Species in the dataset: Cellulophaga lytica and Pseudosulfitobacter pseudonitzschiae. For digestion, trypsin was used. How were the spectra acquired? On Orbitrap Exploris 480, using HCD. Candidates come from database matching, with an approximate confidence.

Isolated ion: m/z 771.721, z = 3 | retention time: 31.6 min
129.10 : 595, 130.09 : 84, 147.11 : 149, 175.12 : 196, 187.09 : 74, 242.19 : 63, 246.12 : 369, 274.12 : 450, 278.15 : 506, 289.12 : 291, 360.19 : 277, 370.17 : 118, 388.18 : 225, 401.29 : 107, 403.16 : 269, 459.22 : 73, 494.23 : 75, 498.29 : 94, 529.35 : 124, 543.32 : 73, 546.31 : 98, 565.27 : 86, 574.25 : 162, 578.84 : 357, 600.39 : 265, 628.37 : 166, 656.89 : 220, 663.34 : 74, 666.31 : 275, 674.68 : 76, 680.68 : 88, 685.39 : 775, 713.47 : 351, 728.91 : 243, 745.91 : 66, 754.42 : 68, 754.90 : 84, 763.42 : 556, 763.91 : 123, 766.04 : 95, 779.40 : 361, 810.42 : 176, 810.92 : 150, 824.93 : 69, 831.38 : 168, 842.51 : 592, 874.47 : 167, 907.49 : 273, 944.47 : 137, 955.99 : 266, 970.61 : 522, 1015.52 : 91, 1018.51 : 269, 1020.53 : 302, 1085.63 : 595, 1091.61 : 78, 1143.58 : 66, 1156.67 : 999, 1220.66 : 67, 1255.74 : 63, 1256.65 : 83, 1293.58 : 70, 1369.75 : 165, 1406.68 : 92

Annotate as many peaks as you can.
147.11: y1
278.15: y2
494.23: y4
565.27: y5
666.31: y6
779.40: y7
907.49: y8
1091.61: y10
546.31: y10 2+
1220.66: y11
745.91: y14 2+
810.42: y15 2+
874.47: y16 2+
955.99: y17 2+
1020.53: y18 2+
680.68: y18 3+
274.12: b2
403.16: b3
1293.58: b11
1406.68: b12
1018.51: b18 2+
129.10: y1-H2O
130.09: y1-NH3
246.12: a2
766.04: precursor-NH3 3+

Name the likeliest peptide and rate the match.
SWEYKEQAAEALKLTATDMK (prob. 99%)
Probable second peptide in the scan: SSGGVADKELAQLLR/2 at m/z 772.43, with y1 175.12, b4 289.12, b5 388.18, y3 401.29, b6 459.22, y4 529.35, b7 574.25, y5 600.39, y6 713.47, b9 831.38, y7 842.51, b10 944.47, y8 970.61, y9 1085.63, y10 1156.67, y11 1255.74, b13 1256.65